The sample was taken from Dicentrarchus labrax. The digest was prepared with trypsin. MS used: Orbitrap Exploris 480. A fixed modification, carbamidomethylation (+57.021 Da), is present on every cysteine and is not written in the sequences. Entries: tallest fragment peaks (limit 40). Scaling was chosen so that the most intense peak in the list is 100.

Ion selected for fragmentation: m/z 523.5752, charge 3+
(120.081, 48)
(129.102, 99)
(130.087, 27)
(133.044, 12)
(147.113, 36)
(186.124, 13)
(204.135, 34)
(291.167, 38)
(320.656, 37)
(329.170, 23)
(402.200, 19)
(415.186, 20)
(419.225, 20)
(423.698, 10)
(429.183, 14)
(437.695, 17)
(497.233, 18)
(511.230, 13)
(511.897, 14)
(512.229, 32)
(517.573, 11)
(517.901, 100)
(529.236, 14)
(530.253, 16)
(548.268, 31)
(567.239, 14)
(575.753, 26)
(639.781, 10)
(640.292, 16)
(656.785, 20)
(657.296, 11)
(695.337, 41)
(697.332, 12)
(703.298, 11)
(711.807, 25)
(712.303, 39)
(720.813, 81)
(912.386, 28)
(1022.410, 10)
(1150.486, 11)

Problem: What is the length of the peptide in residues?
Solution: Length: 13 residues.

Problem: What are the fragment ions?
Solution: 147.113 y1 +K, 204.135 y2 +G, 291.167 y3 +S, 419.225 y4 +Q, 548.268 y5 +E, 695.337 y6 +F, 912.386 y8 +GC, 656.785 y11^2 +REN[Deamidated], 720.813 y12^2 +Q, 329.170 b5^2, 437.695 b7^2 +GC, 511.230 b8^2 +F, 1150.486 b9 +E, 575.753 b9^2, 639.781 b10^2 +Q, 711.807 b12^2 +SG, 129.102 y1-18, 130.087 y1-17, 186.124 y2-18, 402.200 y4-17, 530.253 y5-18, 712.303 y12-17^2, 120.081 b2-18^2, 320.656 b5-17^2, 697.332 b6-17, 429.183 b7-17^2, 567.239 b9-17^2, 703.298 b12-17^2, 517.573 p-18^3, 517.901 p-17^3, 529.236 QREN[Deamidated] internal, 133.044 C(cam) immonium

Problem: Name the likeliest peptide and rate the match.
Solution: KQREN[Deamidated]GCFEQSGK
Confidence: 90%
Also possible: KQ[Deamidated]RENGCFEQSGK, 5%
The site of the modification is ambiguous.

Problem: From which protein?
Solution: Alpha-2-macroglobulin (LOC127362165, A0A8P4G730), residues 1083 to 1095 (not unique: other genes encoding it, 11).